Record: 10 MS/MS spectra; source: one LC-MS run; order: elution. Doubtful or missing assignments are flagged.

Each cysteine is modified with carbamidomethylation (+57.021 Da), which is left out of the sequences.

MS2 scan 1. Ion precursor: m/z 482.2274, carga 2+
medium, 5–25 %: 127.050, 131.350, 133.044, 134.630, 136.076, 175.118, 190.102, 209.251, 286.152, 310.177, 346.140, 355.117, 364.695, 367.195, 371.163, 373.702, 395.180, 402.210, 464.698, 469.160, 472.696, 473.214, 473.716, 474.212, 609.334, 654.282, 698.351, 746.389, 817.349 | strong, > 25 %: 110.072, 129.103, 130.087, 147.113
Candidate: CGHNKGYK
Match confidence: 0.99
Mods: only the fixed ones
Bond coverage: 7 of 7
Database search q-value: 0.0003
Labelled peaks:
110.07,imm H
129.10,y1-H2O
130.09,y1-NH3
133.04,a1
136.08,imm Y
147.11,y1
310.18,y2
355.12,b3
367.20,y3
373.70,y6++
402.21,y7++
469.16,b4
473.21,p-H2O++
473.72,p-NH3++
609.33,y5
654.28,b6
746.39,y6
817.35,b7

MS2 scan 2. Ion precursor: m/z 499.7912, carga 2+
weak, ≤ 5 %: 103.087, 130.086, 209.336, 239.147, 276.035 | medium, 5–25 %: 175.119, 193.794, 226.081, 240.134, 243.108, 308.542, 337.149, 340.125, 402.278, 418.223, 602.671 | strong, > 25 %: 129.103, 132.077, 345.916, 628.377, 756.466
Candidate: NQKPEVRK
Match confidence: 0.90
Mods: none
Bond coverage: 3 of 7
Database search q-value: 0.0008
Labelled peaks:
129.10,y1-H2O
130.09,y1-NH3
226.08,b2-NH3
243.11,b2
402.28,y3
418.22,b7-NH3++
628.38,y5
756.47,y6

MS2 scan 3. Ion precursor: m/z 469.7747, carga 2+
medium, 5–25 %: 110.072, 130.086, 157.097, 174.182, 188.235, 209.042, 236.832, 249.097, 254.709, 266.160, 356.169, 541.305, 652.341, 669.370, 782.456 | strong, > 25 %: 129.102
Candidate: GVIQHKEK
Match confidence: 0.90
Mods: none
Bond coverage: 3 of 7
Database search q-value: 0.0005
Labelled peaks:
110.07,imm H
129.10,a2
130.09,y1-NH3
157.10,b2
266.16,HK internal
541.31,y4
652.34,y5-NH3
669.37,y5
782.46,y6

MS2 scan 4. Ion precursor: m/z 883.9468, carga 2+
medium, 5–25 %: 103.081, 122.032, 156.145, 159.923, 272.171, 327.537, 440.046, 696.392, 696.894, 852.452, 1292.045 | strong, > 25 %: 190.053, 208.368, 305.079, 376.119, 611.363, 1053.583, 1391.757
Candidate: (ac)-M(ox)DAPGALAQTAAPGPGRK
Match confidence: 0.90
Mods: acetylation on the N-terminus and oxidation on M1
Bond coverage: 5 of 17
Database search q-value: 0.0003
Labelled peaks:
190.05,b1
305.08,b2
376.12,b3
611.36,y6
696.39,y15++
696.89,y15++ 13C
1053.58,y11
1391.76,y15

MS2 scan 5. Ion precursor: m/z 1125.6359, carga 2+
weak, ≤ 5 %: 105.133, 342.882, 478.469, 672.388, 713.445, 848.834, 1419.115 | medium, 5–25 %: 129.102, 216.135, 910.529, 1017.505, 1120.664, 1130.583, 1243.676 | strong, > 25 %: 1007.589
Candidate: LLSKETSEELLPPPVQTQIK
Match confidence: 0.90
Mods: none
Bond coverage: 5 of 19
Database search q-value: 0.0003
Labelled peaks:
129.10,y1-H2O
216.14,SK internal
672.39,b6
910.53,y8
1007.59,y9
1017.51,b9
1120.66,y10
1130.58,b10
1243.68,b11

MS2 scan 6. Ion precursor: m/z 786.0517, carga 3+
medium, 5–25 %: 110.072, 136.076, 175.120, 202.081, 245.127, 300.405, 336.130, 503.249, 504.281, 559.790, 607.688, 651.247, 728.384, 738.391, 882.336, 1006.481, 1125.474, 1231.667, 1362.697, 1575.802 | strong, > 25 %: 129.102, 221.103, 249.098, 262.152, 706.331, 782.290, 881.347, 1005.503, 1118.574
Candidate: (pyro)-QHSNSNMVIMLIGNKSDLESR
Match confidence: 0.99
Mods: cyclisation to pyroglutamate on the N-terminus
Bond coverage: 13 of 20
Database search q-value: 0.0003
Labelled peaks:
110.07,imm H
175.12,y1
202.08,SN internal
221.10,a2
245.13,y2-NH3
249.10,b2
262.15,y2
336.13,b3
503.25,y9++
504.28,y4
559.79,y10++
651.25,b6
706.33,y6
738.39,y13++
782.29,b7
881.35,b8
1005.50,y9
1118.57,y10
1125.47,b10
1231.67,y11
1362.70,y12

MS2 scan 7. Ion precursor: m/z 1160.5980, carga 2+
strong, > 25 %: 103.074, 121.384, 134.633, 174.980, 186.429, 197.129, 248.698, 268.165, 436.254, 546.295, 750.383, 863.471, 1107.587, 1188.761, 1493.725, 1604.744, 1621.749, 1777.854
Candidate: LTAASVGVQGSGWGWLGFNKER
Match confidence: 0.60
Labelled peaks:
197.13,b2-H2O
268.17,b3-H2O
546.30,y4
750.38,y6
863.47,y7
1493.73,y13
1604.74,y14-NH3
1621.75,y14
1777.85,y16

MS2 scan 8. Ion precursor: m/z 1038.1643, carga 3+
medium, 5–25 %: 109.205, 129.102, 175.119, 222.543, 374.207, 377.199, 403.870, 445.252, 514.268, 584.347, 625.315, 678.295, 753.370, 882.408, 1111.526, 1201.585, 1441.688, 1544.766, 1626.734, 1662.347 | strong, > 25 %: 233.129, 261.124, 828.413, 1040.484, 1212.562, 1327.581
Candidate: KQVEVDAQQCMLEILDTAGTEQFTAMR
Match confidence: 0.90
Mods: only the fixed ones
Bond coverage: 10 of 26
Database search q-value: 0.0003
Labelled peaks:
175.12,y1
377.20,y3
584.35,b5
625.32,y5
753.37,y6
882.41,y7
1040.48,y9
1111.53,y10
1212.56,y11
1327.58,y12

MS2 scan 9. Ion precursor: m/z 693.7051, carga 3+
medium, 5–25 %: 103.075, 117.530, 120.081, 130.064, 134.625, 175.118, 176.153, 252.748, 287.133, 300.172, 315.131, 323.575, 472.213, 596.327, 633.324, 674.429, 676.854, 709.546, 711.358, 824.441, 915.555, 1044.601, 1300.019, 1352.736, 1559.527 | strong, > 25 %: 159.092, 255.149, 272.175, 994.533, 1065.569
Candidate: WIAQDLSSLAGLLDQHGVR
Match confidence: 0.90
Mods: none
Bond coverage: 8 of 18
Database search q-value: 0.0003
Labelled peaks:
159.09,imm W
175.12,y1
272.18,a2
300.17,b2
315.13,AQD internal
596.33,y5
676.85,y13++
711.36,y6
824.44,y7
994.53,y9
1065.57,y10
1352.74,y13

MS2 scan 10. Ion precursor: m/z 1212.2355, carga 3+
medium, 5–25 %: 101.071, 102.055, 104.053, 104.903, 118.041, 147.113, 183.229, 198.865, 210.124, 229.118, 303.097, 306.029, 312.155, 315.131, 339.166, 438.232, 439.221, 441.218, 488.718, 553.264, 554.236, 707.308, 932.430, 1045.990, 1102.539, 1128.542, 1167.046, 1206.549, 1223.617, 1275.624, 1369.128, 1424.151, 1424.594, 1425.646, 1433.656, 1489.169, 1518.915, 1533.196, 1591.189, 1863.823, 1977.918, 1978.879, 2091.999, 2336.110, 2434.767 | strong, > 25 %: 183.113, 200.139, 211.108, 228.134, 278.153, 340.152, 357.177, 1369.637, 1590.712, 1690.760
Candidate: QVEVDAQQCMLEILDTAGTEQFTAMRDLYMK
Match confidence: 0.90
Mods: only the fixed ones
Bond coverage: 14 of 30
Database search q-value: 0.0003
Labelled peaks:
101.07,a1
102.06,imm E
104.05,imm M
147.11,y1
200.14,a2
210.12,b2-H2O
211.11,b2-NH3
228.13,b2
229.12,VE internal
278.15,y2
315.13,DAQ internal
339.17,b3-H2O
340.15,b3-NH3
357.18,b3
438.23,b4-H2O
439.22,b4-NH3
441.22,y3
553.26,b5-H2O
554.24,b5-NH3
1045.99,y18++
1102.54,y19++
1128.54,y9
1167.05,y20++
1206.55,p-NH3+++
1223.62,y21++
1275.62,y10
1369.13,y23++
1369.64,y23++ 13C
1424.15,y24-H2O++
1690.76,y14
1977.92,y17

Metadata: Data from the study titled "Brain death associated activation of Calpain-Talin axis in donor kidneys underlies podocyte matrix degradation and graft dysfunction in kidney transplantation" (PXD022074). This sample is of Homo sapiens origin. Sample details: run type: fraction series; material: kidney cortex biopsy, pooled; fraction: gel slice 20. Protease used: trypsin. MS/MS acquired on Q Exactive HF.